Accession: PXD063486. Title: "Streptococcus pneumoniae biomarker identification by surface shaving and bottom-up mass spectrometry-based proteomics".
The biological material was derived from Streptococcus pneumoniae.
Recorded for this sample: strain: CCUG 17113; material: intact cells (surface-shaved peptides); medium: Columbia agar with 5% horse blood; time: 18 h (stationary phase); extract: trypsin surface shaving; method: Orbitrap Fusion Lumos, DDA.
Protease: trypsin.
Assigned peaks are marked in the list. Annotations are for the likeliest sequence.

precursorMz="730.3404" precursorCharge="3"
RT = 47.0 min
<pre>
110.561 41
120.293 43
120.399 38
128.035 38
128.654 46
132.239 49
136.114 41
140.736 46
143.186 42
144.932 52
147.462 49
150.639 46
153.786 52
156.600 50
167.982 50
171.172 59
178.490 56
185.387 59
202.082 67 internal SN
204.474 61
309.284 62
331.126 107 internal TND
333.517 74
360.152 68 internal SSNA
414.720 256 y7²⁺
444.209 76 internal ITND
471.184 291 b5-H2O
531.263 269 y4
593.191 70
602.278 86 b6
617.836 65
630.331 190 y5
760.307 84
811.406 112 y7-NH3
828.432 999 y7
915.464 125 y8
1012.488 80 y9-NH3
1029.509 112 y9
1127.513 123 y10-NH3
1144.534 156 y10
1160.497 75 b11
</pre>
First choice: ESSNAITNDLDNSPTVNQNR [0.90]
Mods: none; Backbone bonds with an ion: 7 of 19; Protein match: Plasmin and fibronectin-binding protein A (pfbA, Q8CYC9); Residues: 61-80